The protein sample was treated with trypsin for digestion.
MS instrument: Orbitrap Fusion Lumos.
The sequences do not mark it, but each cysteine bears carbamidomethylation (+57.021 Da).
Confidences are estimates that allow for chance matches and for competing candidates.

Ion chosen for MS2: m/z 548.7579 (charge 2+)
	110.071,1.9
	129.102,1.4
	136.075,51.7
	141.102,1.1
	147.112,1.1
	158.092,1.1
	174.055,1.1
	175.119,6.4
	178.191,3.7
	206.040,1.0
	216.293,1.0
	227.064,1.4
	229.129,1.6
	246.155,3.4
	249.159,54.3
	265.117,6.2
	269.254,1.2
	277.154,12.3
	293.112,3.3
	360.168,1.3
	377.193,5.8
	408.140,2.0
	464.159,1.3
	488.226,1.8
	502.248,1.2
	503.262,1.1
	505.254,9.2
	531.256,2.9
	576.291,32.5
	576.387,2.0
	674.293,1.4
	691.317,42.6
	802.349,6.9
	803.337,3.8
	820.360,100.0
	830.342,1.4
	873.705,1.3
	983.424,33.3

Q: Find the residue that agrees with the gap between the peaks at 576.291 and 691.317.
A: The gap equals 115.026 and corresponds to aspartate (D), which has a residue mass of 115.027.

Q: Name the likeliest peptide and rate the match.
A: LYEDAQMAR 99%

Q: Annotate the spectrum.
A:
ion	m/z
y7	820.360
a2	249.159
imm(Y)	136.075
y6	691.317
y8	983.424
y5	576.291
b2	277.154
y4	505.254
y7-18	802.349
y1	175.119
internal YE-28	265.117
y3	377.193
y7-17	803.337
y2	246.155
internal YE	293.112
internal YED	408.140
y4-17	488.226
y2-17	229.129
y6-17	674.293
y3-17	360.168
y1-17	158.092